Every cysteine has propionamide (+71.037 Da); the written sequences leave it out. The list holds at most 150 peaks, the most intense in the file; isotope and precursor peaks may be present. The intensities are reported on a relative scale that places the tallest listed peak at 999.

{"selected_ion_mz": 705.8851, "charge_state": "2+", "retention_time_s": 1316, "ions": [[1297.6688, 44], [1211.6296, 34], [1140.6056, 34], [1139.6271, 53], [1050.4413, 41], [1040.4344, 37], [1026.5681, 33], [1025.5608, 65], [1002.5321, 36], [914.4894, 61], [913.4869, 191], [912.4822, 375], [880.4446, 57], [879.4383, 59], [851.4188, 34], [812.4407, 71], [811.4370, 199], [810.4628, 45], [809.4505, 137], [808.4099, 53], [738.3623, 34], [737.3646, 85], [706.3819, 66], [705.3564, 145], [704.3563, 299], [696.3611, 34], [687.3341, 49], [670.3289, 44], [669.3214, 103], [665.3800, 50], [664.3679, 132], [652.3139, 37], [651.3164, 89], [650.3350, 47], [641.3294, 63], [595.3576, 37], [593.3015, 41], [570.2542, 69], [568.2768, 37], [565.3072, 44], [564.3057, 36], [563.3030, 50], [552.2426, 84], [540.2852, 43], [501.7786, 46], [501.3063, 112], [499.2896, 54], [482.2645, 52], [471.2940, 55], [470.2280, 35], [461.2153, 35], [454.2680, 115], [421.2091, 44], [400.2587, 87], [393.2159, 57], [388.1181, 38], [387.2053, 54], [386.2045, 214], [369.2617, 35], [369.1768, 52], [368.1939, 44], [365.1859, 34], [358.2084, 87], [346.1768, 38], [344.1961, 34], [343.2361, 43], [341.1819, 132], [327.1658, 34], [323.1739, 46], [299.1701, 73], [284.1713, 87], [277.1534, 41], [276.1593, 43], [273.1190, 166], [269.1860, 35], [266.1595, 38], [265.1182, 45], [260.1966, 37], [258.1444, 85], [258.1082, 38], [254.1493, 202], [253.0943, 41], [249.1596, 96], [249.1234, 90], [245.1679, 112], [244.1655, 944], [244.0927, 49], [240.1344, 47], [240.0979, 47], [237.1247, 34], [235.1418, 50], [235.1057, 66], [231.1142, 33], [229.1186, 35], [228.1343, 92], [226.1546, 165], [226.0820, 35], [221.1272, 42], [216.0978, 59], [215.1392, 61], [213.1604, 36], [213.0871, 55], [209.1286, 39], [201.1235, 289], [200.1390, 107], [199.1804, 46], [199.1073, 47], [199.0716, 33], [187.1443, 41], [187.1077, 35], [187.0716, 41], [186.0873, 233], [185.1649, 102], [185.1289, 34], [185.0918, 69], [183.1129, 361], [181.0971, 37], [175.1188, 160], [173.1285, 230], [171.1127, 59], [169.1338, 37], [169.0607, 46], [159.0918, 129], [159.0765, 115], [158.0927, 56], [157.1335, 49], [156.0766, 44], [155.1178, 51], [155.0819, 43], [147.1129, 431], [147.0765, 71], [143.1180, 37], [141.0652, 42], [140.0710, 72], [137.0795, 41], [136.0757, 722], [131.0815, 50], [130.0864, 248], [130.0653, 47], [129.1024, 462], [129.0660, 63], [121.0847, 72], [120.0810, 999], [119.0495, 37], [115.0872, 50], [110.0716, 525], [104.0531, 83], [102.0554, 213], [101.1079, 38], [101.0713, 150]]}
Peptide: LSANITFYTGVPK (99%)
Mods: none; Formula: C66H103N15O19; Monoisotopic mass: 1409.7555 Da; Error: +0.1 ppm; Protein: Coagulation factor XIII A chain (F13A1, P00488); Protein positions: 554-566; Specificity: one end was not made by the enzyme
Ion assignments: 101.11 [imm K] | 120.08 [imm F] | 121.08 [imm F M+1] | 129.10 [y(1)-H2O+] | 130.09 [y(1)-NH3+] | 131.08 [int(SA-CO)] | 136.08 [imm Y] | 137.08 [imm Y M+1] | 141.07 [int(SA-H2O)] | 147.11 [y(1)+] | 158.09 [int(AN-CO)] | 159.08 [int(SA)] | 173.13 [a(2)+] | 183.11 [b(2)-H2O+] | 186.09 [int(AN)] | 187.14 [int(IT-CO)] | 200.14 [int(NI-CO)] | 201.12 [b(2)+] | 215.14 [int(IT)] | 221.13 [int(TF-CO)] | 226.15 [y(2)-H2O+] | 228.13 [int(NI)] | 231.11 [int(TF-H2O)] | 237.12 [int(YT-CO)] | 240.13 [int(TGV-H2O)] | 244.17 [y(2)+] | 245.17 [y(2)+ M+1] | 249.12 [int(TF)] | 254.15 [b(3)-H2O+] | 258.14 [int(TGV)] | 265.12 [int(YT)] | 273.12 [int(SAN)] | 299.17 [int(ANI)] | 343.24 [y(3)+] | 358.21 [a(4)+] | 368.19 [b(4)-H2O+] | 369.18 [b(4)-NH3+] | 386.20 [b(4)+] | 387.21 [b(4)+ M+1] | 400.26 [y(4)+] | 421.21 [int(YTGV)] | 471.29 [a(5)+] | 482.26 [b(5)-NH3+] | 499.29 [b(5)+] | 501.31 [y(5)+] | 664.37 [y(6)+] | 811.44 [y(7)+] | 812.44 [y(7)+ M+1] | 912.48 [y(8)+] | 913.49 [y(8)+ M+1] | 914.49 [y(8)+ M+2] | 1025.56 [y(9)+] | 1026.57 [y(9)+ M+1] | 1139.63 [y(10)+] | 1297.67 [y(12)+]

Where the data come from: The sample was obtained from Homo sapiens. Sample details: material: cerebral thrombus; clinical group: acute ischemic stroke with large vessel occlusion; treatment: mechanical thrombectomy; extract: gel portion 130-40 kDa, in-gel tryptic digest. Protease for the digest: trypsin. Fragment spectra were generated by HCD and measured on Q Exactive.